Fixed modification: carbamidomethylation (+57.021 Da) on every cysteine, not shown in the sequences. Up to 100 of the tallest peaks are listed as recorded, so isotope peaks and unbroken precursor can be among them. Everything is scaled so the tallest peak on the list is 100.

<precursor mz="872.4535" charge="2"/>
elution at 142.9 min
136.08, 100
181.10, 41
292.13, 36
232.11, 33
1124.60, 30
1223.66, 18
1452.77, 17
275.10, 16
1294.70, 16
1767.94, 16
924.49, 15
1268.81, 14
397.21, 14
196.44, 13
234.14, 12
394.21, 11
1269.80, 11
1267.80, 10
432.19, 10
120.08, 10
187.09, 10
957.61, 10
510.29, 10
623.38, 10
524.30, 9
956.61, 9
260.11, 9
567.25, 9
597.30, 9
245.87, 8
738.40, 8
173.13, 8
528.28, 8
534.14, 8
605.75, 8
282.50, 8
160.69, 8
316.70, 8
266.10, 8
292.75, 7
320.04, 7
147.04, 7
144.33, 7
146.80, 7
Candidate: YQGTAVSLWDLLYSK
Match confidence: secure
Molecular formula: C82H122N18O24
Calculated monoisotopic mass: 1742.8879 Da
Protein match: Epiplakin 1 (EPPK1, A0A671YTV5)
Observed mass: 1742.892 Da
Stretches of unproven order: Y1-Q2, G3-T4, S7-L8, S14-K15
Marked peaks: 234.14 y2 | 397.21 y3 | 510.29 y4 | 623.38 y5 | 738.40 y6 | 924.49 y7 | 1124.60 y9 | 1223.66 y10 | 1294.70 y11 | 1452.77 y13 | 292.13 b2 | 275.10 b2-NH3 | 432.19 b4-H2O | 528.28 int LWDL | 136.08 Y immonium

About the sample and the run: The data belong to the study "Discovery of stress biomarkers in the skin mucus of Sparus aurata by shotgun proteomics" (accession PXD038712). The sample is from Sparus aurata. Sample conditions: material: skin mucus; treatment: hypoxia. Proteins were digested with trypsin. Instrument used: Q Exactive.